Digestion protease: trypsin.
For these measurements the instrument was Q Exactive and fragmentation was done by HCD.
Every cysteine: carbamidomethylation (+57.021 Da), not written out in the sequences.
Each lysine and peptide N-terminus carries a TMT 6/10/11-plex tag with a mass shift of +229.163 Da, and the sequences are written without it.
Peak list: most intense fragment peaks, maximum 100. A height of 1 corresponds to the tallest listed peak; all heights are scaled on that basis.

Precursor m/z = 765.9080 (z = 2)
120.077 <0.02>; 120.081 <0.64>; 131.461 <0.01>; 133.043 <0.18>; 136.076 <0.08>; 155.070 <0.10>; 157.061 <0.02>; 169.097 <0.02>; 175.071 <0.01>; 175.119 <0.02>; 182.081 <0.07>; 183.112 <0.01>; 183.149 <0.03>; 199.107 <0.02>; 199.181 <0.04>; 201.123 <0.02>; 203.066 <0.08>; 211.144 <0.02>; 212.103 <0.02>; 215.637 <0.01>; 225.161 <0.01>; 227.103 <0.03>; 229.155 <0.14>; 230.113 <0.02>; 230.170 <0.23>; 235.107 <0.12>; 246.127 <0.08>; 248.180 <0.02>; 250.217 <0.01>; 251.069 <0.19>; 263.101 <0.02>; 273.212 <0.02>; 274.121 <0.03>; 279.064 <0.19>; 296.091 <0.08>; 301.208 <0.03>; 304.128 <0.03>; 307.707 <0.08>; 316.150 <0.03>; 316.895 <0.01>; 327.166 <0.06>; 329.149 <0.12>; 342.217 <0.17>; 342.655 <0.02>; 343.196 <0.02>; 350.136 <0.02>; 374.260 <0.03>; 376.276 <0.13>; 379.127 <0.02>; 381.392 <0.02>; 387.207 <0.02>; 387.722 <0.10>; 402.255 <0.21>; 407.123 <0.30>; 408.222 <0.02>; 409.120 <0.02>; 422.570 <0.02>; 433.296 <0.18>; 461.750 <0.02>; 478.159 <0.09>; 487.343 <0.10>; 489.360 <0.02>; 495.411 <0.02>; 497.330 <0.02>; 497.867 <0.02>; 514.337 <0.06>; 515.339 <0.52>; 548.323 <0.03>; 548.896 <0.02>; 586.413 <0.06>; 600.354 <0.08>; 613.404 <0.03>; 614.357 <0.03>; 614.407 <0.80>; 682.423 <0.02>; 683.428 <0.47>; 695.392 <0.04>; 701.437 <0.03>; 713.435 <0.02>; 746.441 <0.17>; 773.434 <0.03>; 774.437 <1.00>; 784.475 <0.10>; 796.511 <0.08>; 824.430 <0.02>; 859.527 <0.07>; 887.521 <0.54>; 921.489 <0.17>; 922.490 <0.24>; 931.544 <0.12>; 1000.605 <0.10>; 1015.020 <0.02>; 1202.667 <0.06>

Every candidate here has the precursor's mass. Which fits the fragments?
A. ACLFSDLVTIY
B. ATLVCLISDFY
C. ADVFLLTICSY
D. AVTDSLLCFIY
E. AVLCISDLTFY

B. Compare the matched b and y ions: 2 for A, 10 for B, 2 for C, 2 for D and 4 for E.

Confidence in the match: 99%
Assigned peaks:
| m/z | ion |
|---|---|
| 182.081 | y1 |
| 329.149 | y2 |
| 301.208 | b1 |
| 402.255 | b2 |
| 515.339 | b3 |
| 614.407 | b4 |
| 774.437 | b5 |
| 887.521 | b6 |
| 1000.605 | b7 |
| 1202.667 | b9 |
| 497.330 | b3-H2O |
| 273.212 | a1 |
| 374.260 | a2 |
| 487.343 | a3 |
| 586.413 | a4 |
| 746.441 | a5 |
| 859.527 | a6 |
| 175.071 | SD-CO internal |
| 183.112 | IS-H2O internal |
| 201.123 | IS internal |
| 203.066 | SD internal |
| 235.107 | DF-CO internal |
| 246.127 | CL-CO internal |
| 263.101 | DF internal |
| 274.121 | CL internal |
| 316.150 | ISD internal |
| 350.136 | SDF internal |
| 387.207 | CLI internal |
| 120.081 | immonium F |
| 133.043 | immonium C(cam) |
| 136.076 | immonium Y |
| 230.170 | tag ion |